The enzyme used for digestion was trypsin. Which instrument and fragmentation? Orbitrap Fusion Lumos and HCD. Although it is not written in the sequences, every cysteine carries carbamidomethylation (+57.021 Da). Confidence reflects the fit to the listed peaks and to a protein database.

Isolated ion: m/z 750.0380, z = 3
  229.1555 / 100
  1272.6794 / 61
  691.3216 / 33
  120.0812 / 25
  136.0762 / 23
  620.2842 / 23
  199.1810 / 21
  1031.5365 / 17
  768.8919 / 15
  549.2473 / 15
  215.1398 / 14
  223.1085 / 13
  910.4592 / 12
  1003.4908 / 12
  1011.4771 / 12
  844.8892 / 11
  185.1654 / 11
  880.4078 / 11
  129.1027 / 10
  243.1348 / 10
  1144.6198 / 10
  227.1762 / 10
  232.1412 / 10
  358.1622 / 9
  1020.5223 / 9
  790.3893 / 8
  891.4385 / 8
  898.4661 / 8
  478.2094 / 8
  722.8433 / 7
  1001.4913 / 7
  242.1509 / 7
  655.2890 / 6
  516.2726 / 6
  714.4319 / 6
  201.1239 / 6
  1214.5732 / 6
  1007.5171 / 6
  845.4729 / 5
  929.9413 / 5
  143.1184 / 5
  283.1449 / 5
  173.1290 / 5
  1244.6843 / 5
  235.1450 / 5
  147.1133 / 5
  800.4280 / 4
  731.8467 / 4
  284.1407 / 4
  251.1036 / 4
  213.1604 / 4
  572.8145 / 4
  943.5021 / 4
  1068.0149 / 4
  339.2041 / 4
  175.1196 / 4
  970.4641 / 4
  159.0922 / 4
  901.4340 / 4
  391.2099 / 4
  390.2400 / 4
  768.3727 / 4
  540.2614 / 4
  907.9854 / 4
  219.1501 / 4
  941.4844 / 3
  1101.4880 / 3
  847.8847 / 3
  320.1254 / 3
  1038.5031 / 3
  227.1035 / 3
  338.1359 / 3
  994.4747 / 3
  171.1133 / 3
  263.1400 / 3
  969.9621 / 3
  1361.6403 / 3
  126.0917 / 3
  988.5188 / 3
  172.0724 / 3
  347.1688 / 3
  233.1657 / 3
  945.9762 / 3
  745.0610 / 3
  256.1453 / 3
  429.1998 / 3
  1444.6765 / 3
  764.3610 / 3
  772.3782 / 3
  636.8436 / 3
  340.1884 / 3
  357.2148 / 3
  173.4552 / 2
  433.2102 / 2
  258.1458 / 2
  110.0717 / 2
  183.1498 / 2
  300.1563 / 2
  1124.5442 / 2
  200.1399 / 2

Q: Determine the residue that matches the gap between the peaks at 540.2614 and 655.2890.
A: Taking the difference yields 115.0276, in agreement with aspartate (D), residue mass 115.0269.

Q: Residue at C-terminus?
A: R = arginine.

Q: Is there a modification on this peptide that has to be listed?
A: No, none to report.

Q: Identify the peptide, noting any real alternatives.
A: LEDAPWPATKEELIDYAMR
Estimated probability: 0.99
Next best: n/a

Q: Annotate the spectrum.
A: {"175.1196": "y1", "540.2614": "y4", "655.2890": "y5", "768.3727": "y6", "768.8919": "y13 2+", "910.4592": "y15 2+", "945.9762": "y16 2+", "1003.4908": "y17 2+", "1068.0149": "y18 2+", "243.1348": "b2", "358.1622": "b3", "429.1998": "b4", "215.1398": "a2", "136.0762": "imm. Y", "159.0922": "imm. W"}

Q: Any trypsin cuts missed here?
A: n = 1; after K10.

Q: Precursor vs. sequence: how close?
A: The calculated value is m/z 750.0367, and the resulting error is +1.8 ppm.